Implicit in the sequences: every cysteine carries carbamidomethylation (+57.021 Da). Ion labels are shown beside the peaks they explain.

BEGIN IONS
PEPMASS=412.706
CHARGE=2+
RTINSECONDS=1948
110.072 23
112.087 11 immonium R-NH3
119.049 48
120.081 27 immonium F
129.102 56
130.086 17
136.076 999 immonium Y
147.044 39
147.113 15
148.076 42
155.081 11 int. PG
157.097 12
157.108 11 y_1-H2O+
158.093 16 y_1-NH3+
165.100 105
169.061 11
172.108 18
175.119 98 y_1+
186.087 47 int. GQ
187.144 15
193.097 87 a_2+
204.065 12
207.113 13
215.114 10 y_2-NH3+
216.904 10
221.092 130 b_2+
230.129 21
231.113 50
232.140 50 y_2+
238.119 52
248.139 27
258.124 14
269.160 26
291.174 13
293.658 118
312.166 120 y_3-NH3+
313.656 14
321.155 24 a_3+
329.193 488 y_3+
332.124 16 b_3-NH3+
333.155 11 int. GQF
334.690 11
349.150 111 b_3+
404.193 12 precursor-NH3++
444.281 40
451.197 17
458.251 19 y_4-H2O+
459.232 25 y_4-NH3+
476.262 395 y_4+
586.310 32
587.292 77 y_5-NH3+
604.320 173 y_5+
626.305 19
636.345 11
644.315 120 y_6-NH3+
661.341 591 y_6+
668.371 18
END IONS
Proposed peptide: YGQFPGR, firm
Modifications: none
Elemental formula: C38H53N11O10
Calculated mass: 823.3977 Da
Intensity explained: 80%
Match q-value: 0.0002
Source protein: 60S ribosomal protein L36 (A0A0F7SLD4)
Protein positions: 10-16
Organism: Phaffia rhodozyma
Precursor neutral mass: 823.397 Da

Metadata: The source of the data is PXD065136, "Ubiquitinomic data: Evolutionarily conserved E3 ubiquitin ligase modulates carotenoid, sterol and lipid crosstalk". Organism: Phaffia rhodozyma. Recorded for this sample: strain: CBS 6938; genotype: wild type; material: cells; time: 12 h culture; extract: K-ε-GG ubiquitin remnant peptide enrichment. Protein digestion was performed with trypsin. Fragment spectra were generated by HCD and measured on Q Exactive HF-X.